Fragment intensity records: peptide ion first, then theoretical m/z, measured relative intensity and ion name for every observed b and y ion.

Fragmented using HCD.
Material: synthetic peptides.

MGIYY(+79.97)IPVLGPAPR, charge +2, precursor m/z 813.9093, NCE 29
175.119|3 <y1>
189.069|5 <b2>
272.172|2 <y2>
302.153|12 <b3>
440.262|4 <y4>
465.217|3 <b4>
497.283|19 <y5>
610.367|9 <y6>
663.336|5 <y11²⁺>
708.246|20 <b5>
806.488|100 <y8>
821.330|11 <b6>
919.572|22 <y9>
1162.602|29 <y10>
1325.665|21 <y11>

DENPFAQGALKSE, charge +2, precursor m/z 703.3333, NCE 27
148.060|11 <y1>
235.092|56 <y2>
245.077|96 <b2>
359.120|56 <b3>
363.187|57 <y3>
366.698|1 <y7²⁺>
456.173|13 <b4>
475.751|2 <y9²⁺>
476.271|21 <y4>
524.277|100 <y10²⁺>
547.309|8 <y5>
581.299|30 <y11²⁺>
603.241|7 <b5>
604.330|43 <y6>
629.807|2 <b12²⁺>
674.278|12 <b6>
732.389|20 <y7>
802.337|8 <b7>
803.426|34 <y8>
859.358|3 <b8>
930.395|9 <b9>
950.494|14 <y9>
1043.479|9 <b10>
1047.547|75 <y10>
1161.590|12 <y11>
1258.606|2 <b12>

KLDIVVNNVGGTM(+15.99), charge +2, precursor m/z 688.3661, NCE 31
166.053|100 <y1>
242.186|5 <b2>
267.101|47 <y2>
324.122|22 <y3>
357.213|13 <b3>
381.144|41 <y4>
448.764|4 <b8²⁺>
470.297|20 <b4>
480.212|17 <y5>
498.298|3 <b9²⁺>
569.366|33 <b5>
594.255|7 <y6>
605.843|2 <b12²⁺>
668.434|31 <b6>
708.298|10 <y7>
782.477|10 <b7>
807.367|6 <y8>
896.520|19 <b8>
906.435|2 <y9>
995.588|30 <b9>
1052.610|12 <b10>
1109.631|11 <b11>
1210.679|10 <b12>

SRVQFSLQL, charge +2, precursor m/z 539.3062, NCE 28
132.102|26 <y1>
244.140|5 <b2>
260.160|25 <y2>
309.672|2 <b5²⁺>
353.188|23 <b6²⁺>
373.245|2 <y3>
409.730|15 <b7²⁺>
471.267|22 <b4>
473.759|7 <b8²⁺>
607.345|3 <y5>
618.336|25 <b5>
705.368|74 <b6>
818.452|100 <b7>
946.510|43 <b8>

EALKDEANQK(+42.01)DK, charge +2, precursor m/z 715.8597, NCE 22
147.113|35 <y1>
201.087|23 <b2>
262.140|19 <y2>
314.171|20 <b3>
432.245|19 <y3>
442.266|17 <b4>
557.293|31 <b5>
559.278|66 <y9²⁺>
560.304|7 <y4>
615.820|79 <y10²⁺>
642.807|7 <b11²⁺>
651.338|48 <y11²⁺>
674.347|25 <y5>
686.336|17 <b6>
745.384|32 <y6>
757.373|18 <b7>
871.416|5 <b8>
874.427|37 <y7>
989.453|100 <y8>
999.474|6 <b9>
1117.548|27 <y9>
1169.580|8 <b10>
1284.607|33 <b11>

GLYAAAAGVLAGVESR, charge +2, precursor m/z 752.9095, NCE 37
171.113|9 <b2>
175.119|19 <y1>
262.151|46 <y2>
334.176|41 <b3>
391.194|9 <y3>
405.213|15 <b4>
476.250|13 <b5>
490.262|6 <y4>
547.287|45 <b6>
618.325|40 <b7>
675.346|3 <b8>
731.405|50 <y7>
774.414|2 <b9>
830.473|19 <y8>
887.499|100 <b10>
958.536|73 <b11>
1029.569|61 <y11>
1100.606|44 <y12>
1171.643|21 <y13>
1334.706|3 <y14>

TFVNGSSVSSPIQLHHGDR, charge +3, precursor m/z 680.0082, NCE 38
175.119|30 <y1>
249.123|100 <b2>
290.146|2 <y2>
347.167|32 <y3>
348.192|4 <b3>
431.718|3 <y7²⁺>
484.226|48 <y4>
488.260|3 <y8²⁺>
536.786|33 <y9²⁺>
580.302|11 <y10²⁺>
621.285|57 <y5>
623.818|17 <y11²⁺>
673.352|7 <y12²⁺>
716.868|3 <y13²⁺>
734.369|32 <y6>
788.895|3 <y15²⁺>
845.916|3 <y16²⁺>
862.428|35 <y7>
975.512|12 <y8>
1072.565|64 <y9>
1159.597|19 <y10>
1246.629|46 <y11>
1345.697|3 <y12>

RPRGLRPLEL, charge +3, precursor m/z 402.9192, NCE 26
132.102|100 <y1>
205.635|18 <b3²⁺>
234.146|7 <b4²⁺>
254.161|10 <b2>
368.738|13 <b6²⁺>
370.737|13 <y6²⁺>
471.281|15 <y4>
525.825|53 <y9²⁺>
538.328|13 <b9²⁺>
797.488|18 <y7>

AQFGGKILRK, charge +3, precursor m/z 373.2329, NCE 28
147.113|3 <y1>
200.103|21 <b2>
265.195|3 <y4²⁺>
303.214|5 <y2>
329.242|4 <y5²⁺>
357.753|13 <y6²⁺>
386.264|53 <y7²⁺>
416.298|25 <y3>
459.798|100 <y8²⁺>
523.827|6 <y9²⁺>
529.382|36 <y4>
657.477|5 <y5>
714.498|8 <y6>
771.520|20 <y7>